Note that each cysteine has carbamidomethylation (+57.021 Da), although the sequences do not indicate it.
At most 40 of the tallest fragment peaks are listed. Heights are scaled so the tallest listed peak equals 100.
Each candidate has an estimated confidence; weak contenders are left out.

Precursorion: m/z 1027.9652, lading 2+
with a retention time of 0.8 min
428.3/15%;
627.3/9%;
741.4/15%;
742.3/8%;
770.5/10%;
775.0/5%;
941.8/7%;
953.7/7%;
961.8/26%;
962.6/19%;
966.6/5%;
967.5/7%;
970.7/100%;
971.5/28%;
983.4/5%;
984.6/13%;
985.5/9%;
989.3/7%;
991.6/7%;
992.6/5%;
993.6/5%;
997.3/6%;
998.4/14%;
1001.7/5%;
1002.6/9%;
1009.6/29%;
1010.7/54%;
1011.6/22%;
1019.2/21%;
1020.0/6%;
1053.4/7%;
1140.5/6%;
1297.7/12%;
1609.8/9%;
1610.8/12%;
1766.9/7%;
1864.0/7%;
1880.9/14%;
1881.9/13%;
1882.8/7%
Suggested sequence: DFLNHNPTNPSWADRDR
Certainty: very likely, 90%
Modified residues: none | Elemental formula: C88H127N29O29 | Theoretical neutral mass: 2053.9354 Da | Precursor error: -9.5 ppm | Explained intensity: 44% | Cleavages seen: 6 of 16 | Order taken from the database: F2-H5, P7-N9, P10-D14, R15-D16
Annotation:
- y16++, 970.7
- prec-H2O++, 1019.2
- y3-H2O+, 428.3
- b6+, 741.4
- b16+, 1880.9
- b16+ isotope, 1881.9
- y8-H2O+, 984.6
- y11-NH3+, 1297.7
- y8+, 1002.6
- b5+, 627.3
- b14+, 1609.8
- b6+ isotope, 742.3
- b16-NH3+, 1864.0
- b9+, 1053.4

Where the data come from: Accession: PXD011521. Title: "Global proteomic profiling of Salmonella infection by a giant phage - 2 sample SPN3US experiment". Enzyme: trypsin. The spectra were recorded on LTQ Orbitrap Velos. MS2 resolution: low (0.5 m/z tolerance).